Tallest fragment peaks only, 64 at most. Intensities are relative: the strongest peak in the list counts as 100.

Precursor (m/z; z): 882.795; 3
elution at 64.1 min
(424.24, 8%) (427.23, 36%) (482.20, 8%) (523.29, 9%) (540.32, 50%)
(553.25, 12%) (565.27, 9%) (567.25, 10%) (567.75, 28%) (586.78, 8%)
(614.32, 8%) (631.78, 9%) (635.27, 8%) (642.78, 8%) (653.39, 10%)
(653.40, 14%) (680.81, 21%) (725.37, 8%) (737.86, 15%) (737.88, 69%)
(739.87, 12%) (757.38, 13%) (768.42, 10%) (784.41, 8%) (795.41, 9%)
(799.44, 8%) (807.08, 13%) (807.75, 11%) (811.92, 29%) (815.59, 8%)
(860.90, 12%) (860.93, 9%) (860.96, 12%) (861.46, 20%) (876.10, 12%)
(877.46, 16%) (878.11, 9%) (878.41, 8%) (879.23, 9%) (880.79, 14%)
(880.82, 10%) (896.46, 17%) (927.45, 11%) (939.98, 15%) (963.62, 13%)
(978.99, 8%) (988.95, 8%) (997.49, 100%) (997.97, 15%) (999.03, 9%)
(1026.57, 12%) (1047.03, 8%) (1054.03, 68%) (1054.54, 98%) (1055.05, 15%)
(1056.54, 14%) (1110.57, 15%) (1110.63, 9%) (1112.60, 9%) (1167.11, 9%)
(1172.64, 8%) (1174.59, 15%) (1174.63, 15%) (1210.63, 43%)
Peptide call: NLAQLIDSAVFPGLQGGPHDNVNAAK, 90%
Calculated mass: 2645.3562 Da
Backbone bonds with an ion: 8 of 25
Source protein: Serine hydroxymethyltransferase (glyA, A0ABY6HW69)
Protein positions: 258-283
Precursor neutral mass: 2645.363 Da
Order not fixed by the main ion series: N1-A3, V10-F11, P12-K26
Labelled peaks:
mz,ion
737.88,y15++
860.93,y17++ +VF
896.46,y18++ +A
939.98,y19++ +S
997.49,y20++ +D
1054.03,y21++ +I
1110.57,y22++ +L
1174.59,y23++ +Q
427.23,b4+
540.32,b5+ +L
653.40,b6+ +I
768.42,b7+ +D
1172.64,b11+
523.29,b5-NH3+
1054.54,y21++ M+1

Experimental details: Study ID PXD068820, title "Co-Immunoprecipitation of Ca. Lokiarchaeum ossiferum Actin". The sample was obtained from Candidatus Lokiarchaeum ossiferum. Experimental condition: material: formaldehyde-crosslinked cell lysate; treatment: anti-Lokiactin antibody pull-down; extract: immunoprecipitation, on-bead digest. The sample was digested using trypsin. Instrument for these spectra: timsTOF HT.